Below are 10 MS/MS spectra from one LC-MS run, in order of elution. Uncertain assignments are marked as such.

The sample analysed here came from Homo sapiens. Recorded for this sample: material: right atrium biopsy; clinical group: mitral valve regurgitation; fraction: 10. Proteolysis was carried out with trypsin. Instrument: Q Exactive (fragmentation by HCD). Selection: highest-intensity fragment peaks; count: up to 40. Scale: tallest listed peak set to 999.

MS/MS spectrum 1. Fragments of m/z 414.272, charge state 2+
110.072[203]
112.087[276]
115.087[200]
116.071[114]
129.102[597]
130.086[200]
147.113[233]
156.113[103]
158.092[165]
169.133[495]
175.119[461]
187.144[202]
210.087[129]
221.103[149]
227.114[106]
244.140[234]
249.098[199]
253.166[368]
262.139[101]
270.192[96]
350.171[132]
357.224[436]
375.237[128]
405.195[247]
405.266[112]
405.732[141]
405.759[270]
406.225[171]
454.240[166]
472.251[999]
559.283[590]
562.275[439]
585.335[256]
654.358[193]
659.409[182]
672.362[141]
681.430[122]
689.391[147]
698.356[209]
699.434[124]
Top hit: KKPVEVK
ID confidence: 50%
Other candidates: KPVEVKK 5%
The evidence is split between these peptides.
Fragment ions (best match): 129.102 (y1-H2O), 130.086 (y1-NH3), 147.113 (y1), 405.266 (p-H2O++), 405.759 (p-NH3++), 681.430 (b6), 699.434 (y6)

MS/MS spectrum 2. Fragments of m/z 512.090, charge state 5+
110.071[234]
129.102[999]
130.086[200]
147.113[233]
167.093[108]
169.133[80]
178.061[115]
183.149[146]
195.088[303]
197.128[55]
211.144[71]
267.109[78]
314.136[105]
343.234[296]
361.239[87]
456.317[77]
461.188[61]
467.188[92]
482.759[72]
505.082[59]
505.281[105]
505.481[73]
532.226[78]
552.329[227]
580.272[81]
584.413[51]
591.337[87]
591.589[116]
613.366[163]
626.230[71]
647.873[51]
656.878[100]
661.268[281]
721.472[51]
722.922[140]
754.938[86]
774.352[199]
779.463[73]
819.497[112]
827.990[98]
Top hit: GHHEAEIKPLAQSHATKHKIPVK
ID confidence: 99%
Other candidates: none
Mods: none
Fragment ions: 110.071 (imm(H)), 129.102 (y1-H2O), 130.086 (y1-NH3), 147.113 (y1), 167.093 (a2), 169.133 (internal PV-CO), 183.149 (internal PL-CO), 195.088 (b2), 197.128 (internal PV), 211.144 (internal PL), 267.109 (internal HE), 314.136 (b3-H2O), 343.234 (y3), 361.239 (y6++), 456.317 (y4), 461.188 (b4), 467.188 (internal HEAE), 532.226 (b5), 552.329 (y15+++), 584.413 (y5), 661.268 (b6), 721.472 (y6), 722.922 (y13++), 774.352 (b7), 779.463 (y14++), 827.990 (y15++)

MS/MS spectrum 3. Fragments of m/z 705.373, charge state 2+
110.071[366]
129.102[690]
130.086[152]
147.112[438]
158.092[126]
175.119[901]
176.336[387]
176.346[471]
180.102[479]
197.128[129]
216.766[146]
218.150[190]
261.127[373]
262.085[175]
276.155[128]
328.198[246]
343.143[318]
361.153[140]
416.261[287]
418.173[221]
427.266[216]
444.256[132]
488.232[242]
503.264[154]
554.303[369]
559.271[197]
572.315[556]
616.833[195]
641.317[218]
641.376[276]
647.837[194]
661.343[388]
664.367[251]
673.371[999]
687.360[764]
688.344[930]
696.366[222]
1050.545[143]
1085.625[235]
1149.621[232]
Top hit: LM(+15.99)VEM(+15.99)EKKLEK
ID confidence: 90%
Other candidates: none
Mods: oxidation on M2 and oxidation on M5
Fragment ions: 129.102 (y1-H2O), 130.086 (y1-NH3), 147.112 (y1), 197.128 (b2-CH4SO), 261.127 (b2), 276.155 (y2), 673.371 (p-CH4SO++), 696.366 (p-H2O++), 1050.545 (y8), 1085.625 (y9-CH4SO), 1149.621 (y9)

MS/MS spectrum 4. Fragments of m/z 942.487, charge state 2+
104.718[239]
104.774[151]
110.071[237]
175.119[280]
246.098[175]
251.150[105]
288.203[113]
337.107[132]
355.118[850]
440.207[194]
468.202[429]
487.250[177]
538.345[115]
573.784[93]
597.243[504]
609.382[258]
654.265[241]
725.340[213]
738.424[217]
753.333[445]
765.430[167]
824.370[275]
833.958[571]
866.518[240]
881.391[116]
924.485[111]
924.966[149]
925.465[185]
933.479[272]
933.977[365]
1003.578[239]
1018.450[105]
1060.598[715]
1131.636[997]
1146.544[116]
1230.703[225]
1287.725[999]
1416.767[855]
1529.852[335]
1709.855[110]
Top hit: GC(+57.02)HLEGVAGHKEAHILR
ID confidence: 99%
Other candidates: none
Mods: carbamidomethylation on C2
Fragment ions: 110.071 (imm(H)), 175.119 (y1), 251.150 (internal HL), 288.203 (y2), 337.107 (b3-H2O), 355.118 (b3), 440.207 (a4), 468.202 (b4), 538.345 (y4), 597.243 (b5), 609.382 (y5), 654.265 (b6), 725.340 (a7), 738.424 (y6), 753.333 (b7), 765.430 (y14++), 824.370 (b8), 833.958 (y15++), 866.518 (y7), 881.391 (b9), 933.479 (p-H2O++), 933.977 (p-NH3++), 1003.578 (y8), 1018.450 (b10), 1060.598 (y9), 1131.636 (y10), 1146.544 (b11), 1230.703 (y11), 1287.725 (y12), 1416.767 (y13), 1529.852 (y14), 1709.855 (b16)

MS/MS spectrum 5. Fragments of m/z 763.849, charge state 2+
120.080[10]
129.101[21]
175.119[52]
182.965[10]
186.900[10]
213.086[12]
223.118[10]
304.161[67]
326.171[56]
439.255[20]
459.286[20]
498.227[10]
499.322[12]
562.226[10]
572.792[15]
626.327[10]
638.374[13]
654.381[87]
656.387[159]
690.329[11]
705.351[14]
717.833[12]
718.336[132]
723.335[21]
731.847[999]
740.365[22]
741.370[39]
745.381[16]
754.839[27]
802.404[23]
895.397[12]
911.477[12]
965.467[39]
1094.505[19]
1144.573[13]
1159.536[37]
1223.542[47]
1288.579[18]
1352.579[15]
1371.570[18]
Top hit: M(+15.99)REEYGIQAEER
ID confidence: 99%
Other candidates: none
Mods: oxidation on M1
Fragment ions: 175.119 (y1), 304.161 (y2), 498.227 (b4-CH4SO), 562.226 (b4), 690.329 (y11++), 731.847 (p-CH4SO++), 745.381 (y6), 754.839 (p-H2O++), 802.404 (y7), 895.397 (b7), 965.467 (y8), 1159.536 (b10-CH4SO), 1223.542 (b10), 1288.579 (b11-CH4SO), 1352.579 (b11)

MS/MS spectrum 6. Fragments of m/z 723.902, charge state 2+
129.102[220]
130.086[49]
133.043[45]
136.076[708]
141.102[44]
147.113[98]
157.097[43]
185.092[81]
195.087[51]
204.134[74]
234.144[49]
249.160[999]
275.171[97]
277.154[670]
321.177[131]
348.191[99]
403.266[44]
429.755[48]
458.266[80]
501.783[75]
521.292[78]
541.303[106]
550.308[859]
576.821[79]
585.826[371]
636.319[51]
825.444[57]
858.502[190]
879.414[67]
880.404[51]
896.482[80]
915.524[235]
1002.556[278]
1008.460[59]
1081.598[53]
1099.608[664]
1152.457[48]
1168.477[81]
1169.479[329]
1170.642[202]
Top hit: YLAPSGPSGTLKAGK
ID confidence: 99%
Other candidates: none
Mods: none
Fragment ions: 129.102 (y1-H2O), 130.086 (y1-NH3), 136.076 (imm(Y)), 147.113 (y1), 157.097 (internal PS-CO), 185.092 (internal PS), 204.134 (y2), 249.160 (a2), 275.171 (y3), 277.154 (b2), 348.191 (b3), 403.266 (y4), 429.755 (y9++), 458.266 (y10++), 501.783 (y11++), 541.303 (y12-H2O++), 550.308 (y12++), 576.821 (y13-H2O++), 585.826 (y13++), 858.502 (y9), 915.524 (y10), 1002.556 (y11), 1081.598 (y12-H2O), 1099.608 (y12), 1170.642 (y13)

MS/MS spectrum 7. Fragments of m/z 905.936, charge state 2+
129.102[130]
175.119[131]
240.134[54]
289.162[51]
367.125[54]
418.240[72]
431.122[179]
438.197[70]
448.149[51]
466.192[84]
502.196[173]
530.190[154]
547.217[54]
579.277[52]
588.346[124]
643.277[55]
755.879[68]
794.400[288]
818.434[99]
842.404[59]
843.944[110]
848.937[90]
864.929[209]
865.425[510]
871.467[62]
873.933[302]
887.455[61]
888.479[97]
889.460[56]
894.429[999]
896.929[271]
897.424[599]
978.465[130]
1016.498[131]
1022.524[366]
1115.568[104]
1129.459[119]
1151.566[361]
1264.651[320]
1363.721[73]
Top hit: QGDM(+15.99)VLEKPYSEATAR
ID confidence: 99%
Other candidates: none
Mods: oxidation on M4
Fragment ions: 175.119 (y1), 418.240 (y4), 431.122 (b4-NH3), 448.149 (b4), 530.190 (b5-NH3), 547.217 (b5), 643.277 (b6-NH3), 755.879 (y13++), 873.933 (p-CH4SO++), 894.429 (y8), 896.929 (p-H2O++), 897.424 (p-NH3++), 1022.524 (y9), 1151.566 (y10), 1264.651 (y11), 1363.721 (y12)

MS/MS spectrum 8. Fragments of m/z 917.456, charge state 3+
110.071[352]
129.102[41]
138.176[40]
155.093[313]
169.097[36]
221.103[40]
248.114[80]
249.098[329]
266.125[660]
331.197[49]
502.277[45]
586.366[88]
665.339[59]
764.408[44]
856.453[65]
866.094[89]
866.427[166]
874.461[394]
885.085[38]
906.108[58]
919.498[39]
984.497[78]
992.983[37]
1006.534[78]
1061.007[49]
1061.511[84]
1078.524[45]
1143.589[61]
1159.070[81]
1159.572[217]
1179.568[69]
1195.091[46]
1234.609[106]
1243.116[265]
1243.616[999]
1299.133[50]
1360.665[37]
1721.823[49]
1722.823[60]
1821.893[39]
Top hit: HQPAPVHYVSFQSEHSAFDRVPSK
ID confidence: 90%
Other candidates: none
Mods: none
Fragment ions: 110.071 (imm(H)), 129.102 (y1-H2O), 169.097 (internal PA), 248.114 (b2-H2O), 249.098 (b2-NH3), 266.125 (b2), 331.197 (y3), 502.277 (internal PAPVH), 586.366 (y5), 665.339 (internal PAPVHY), 919.498 (y8), 1006.534 (y9), 1061.007 (y18++), 1061.511 (y18++ isotope), 1143.589 (y10), 1159.070 (y20++), 1159.572 (y20++ isotope), 1234.609 (y22-NH3++), 1243.116 (y22++), 1721.823 (y15), 1722.823 (y15 isotope)

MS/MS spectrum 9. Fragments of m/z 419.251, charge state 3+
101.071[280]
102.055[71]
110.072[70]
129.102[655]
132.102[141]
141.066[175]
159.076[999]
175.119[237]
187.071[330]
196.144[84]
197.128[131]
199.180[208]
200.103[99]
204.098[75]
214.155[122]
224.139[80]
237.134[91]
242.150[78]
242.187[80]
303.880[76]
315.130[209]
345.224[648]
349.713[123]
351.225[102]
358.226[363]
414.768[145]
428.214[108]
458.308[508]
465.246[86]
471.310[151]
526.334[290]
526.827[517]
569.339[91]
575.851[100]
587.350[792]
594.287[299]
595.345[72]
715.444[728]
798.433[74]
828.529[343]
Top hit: DAQLIKELGLR
ID confidence: 99%
Other candidates: none
Mods: none
Fragment ions: 101.071 (imm(Q)), 102.055 (imm(E)), 159.076 (a2), 175.119 (y1), 187.071 (b2), 200.103 (internal AQ), 214.155 (internal QL-CO), 242.150 (internal QL), 242.187 (internal IK), 315.130 (b3), 345.224 (y3), 349.713 (y6-NH3++), 358.226 (y6++), 414.768 (y7++), 428.214 (b4), 458.308 (y4), 471.310 (y8++), 526.334 (y9-H2O++), 526.827 (y9-NH3++), 569.339 (y5-H2O), 587.350 (y5), 715.444 (y6), 798.433 (b7), 828.529 (y7)

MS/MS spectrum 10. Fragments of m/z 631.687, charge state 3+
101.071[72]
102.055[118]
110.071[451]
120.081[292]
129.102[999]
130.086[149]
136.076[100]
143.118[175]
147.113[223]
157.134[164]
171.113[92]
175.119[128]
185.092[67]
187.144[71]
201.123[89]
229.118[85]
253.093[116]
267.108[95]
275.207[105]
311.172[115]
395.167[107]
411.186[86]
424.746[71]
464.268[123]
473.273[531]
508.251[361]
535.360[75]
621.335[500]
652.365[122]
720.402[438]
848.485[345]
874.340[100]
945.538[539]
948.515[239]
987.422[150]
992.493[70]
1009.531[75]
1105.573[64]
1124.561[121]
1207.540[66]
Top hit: HEQILVLDPPTDLKFK
ID confidence: 98%
Other candidates: none
Mods: none
Fragment ions: 101.071 (imm(Q)), 102.055 (imm(E)), 110.071 (imm(H)), 120.081 (imm(F)), 129.102 (y1-H2O), 130.086 (y1-NH3), 147.113 (y1), 201.123 (internal LD-CO), 229.118 (internal LD), 267.108 (b2), 311.172 (b5++), 395.167 (b3), 411.186 (internal DPPT), 424.746 (y7++), 464.268 (y8-H2O++), 473.273 (y8++), 508.251 (b4), 535.360 (y4), 621.335 (b5), 652.365 (internal PPTDLK), 720.402 (b6), 848.485 (y7), 945.538 (y8), 948.515 (b8)